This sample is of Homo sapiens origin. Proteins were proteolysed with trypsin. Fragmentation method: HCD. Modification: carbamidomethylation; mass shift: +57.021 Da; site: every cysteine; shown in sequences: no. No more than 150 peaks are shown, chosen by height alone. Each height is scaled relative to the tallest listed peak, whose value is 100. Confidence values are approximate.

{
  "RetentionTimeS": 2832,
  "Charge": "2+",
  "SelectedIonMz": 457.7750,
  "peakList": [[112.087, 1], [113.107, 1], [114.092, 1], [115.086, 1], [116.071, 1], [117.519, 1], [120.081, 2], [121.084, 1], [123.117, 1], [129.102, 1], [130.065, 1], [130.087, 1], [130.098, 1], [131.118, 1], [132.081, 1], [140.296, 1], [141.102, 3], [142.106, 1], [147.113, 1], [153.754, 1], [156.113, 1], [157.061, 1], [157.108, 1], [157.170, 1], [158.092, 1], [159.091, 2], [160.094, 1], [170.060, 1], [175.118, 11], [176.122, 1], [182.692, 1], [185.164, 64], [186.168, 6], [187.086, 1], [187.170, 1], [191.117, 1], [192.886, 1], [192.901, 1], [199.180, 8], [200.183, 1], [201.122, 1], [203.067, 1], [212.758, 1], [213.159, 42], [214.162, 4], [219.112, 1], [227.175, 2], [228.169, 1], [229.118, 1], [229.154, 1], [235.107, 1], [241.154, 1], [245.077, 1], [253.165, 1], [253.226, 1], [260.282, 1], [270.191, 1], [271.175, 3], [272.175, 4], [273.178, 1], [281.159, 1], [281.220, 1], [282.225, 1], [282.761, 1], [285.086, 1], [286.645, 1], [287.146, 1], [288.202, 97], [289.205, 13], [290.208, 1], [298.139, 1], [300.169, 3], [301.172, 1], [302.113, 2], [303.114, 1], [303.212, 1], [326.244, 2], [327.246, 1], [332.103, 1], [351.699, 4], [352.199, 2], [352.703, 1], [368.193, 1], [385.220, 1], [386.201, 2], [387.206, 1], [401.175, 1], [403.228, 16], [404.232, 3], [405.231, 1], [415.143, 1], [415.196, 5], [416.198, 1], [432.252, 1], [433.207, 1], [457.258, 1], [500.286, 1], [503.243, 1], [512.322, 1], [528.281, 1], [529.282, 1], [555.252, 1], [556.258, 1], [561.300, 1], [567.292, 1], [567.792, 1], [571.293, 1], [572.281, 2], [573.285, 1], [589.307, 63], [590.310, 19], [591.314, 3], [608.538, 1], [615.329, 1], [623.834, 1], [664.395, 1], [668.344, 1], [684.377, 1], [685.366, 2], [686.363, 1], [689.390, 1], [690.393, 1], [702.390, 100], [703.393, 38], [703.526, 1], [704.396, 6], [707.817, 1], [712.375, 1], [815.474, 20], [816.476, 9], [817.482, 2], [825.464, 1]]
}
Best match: VLIWDIR (0.90)
Chemical formula: C44H71N11O10
Theoretical neutral mass: 913.5385 Da
Share of listed intensity explained: 96%
Observed mass: 913.535 Da
Order not fixed by the main ion series: none
Assignments: 112.09 imm. R-NH3, 157.11 y1-H2O, 158.09 y1-NH3, 159.09 imm. W, 160.09 imm. W M+1, 175.12 y1, 176.12 y1 M+1, 185.16 a2, 186.17 a2 M+1, 187.17 a2 M+2, 199.18 int LI-CO, 200.18 int LI-CO M+1, 201.12 int DI-CO, 213.16 b2, 214.16 b2 M+1, 227.18 int LI, 229.12 int DI, 270.19 y2-H2O, 271.18 y2-NH3, 272.18 int IW-CO, 273.18 int IW-CO M+1, 286.65 y4-NH3^2, 287.15 y4-NH3^2 M+1, 288.20 y2, 289.21 y2 M+1, 290.21 y2 M+2, 300.17 int IW, 301.17 int IW M+1, 302.11 int WD, 303.11 int WD M+1, 326.24 b3, 327.25 b3 M+1, 351.70 y5^2, 352.20 y5^2 M+1, 352.70 y5^2 M+2, 385.22 y3-H2O, 386.20 y3-NH3, 387.21 y3-NH3 M+1, 403.23 y3, 404.23 y3 M+1, 415.20 int IWD, 416.20 int IWD M+1, 512.32 b4, 528.28 int LIWD, 529.28 int LIWD M+1, 571.29 y4-H2O, 572.28 y4-NH3, 573.29 y4-NH3 M+1, 589.31 y4, 590.31 y4 M+1, 591.31 y4 M+2, 684.38 y5-H2O, 685.37 y5-NH3, 686.36 y5-NH3 M+1, 702.39 y5, 703.39 y5 M+1, 704.40 y5 M+2, 815.47 y6, 816.48 y6 M+1, 817.48 y6 M+2